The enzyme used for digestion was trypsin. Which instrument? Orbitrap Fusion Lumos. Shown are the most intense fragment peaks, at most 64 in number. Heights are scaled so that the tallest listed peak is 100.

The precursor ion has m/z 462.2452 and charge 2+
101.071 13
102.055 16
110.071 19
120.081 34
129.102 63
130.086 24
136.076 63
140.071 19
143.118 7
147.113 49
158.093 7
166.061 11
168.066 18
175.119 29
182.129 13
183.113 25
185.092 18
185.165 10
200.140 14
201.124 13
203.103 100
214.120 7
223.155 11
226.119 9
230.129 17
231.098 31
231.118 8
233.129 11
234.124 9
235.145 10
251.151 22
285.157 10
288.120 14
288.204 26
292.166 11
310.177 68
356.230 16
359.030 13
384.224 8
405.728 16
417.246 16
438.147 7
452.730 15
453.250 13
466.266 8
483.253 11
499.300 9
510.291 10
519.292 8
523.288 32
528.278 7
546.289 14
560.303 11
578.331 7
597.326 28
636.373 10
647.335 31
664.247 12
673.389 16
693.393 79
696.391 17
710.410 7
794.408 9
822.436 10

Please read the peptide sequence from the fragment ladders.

A precursor at m/z 462.2452 with charge 2+ means a neutral mass of 922.476 Da.

y-ion ladder, read starting at the C-terminus, from H2O plus a proton (19.018):
y1 147.113: +128.095 = K
y2 310.177: +163.064 = Y
y 466.266: +156.089 = possibly R, or G + V (order not shown)
y 523.288: +57.022 = G
y 636.373: +113.085 = L/I
y 693.393: +57.020 = G
y 822.436: +129.043 = E
Intact peptide (MH+) less the final y ion: 101.05 = T

b-ion ladder, read starting at the N-terminus, from a single proton (1.007):
b2 231.098: +230.091 = possibly E + T, or M + V (order not shown)
b3 288.120: +57.022 = G

What the steps support is TEGLG[156.089]YK; they leave the rest open. L = Leu or Ile.

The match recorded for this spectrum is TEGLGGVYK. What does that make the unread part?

- GV: calculated 156.090, observed 156.089
Peptide mass: 922.476 Da (calculated).

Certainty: very strong
Ions assigned:
y1+ 147.11
y2+ 310.18
y4+ 466.27
y5+ 523.29
y6+ 636.37
y7+ 693.39
y8+ 822.44
b2+ 231.10
b3+ 288.12
y1-H2O+ 129.10
y1-NH3+ 130.09
y2-H2O+ 292.17
a2+ 203.10
int GGV 214.12
int GLGG 285.16
imm(E) 102.06
imm(Y) 136.08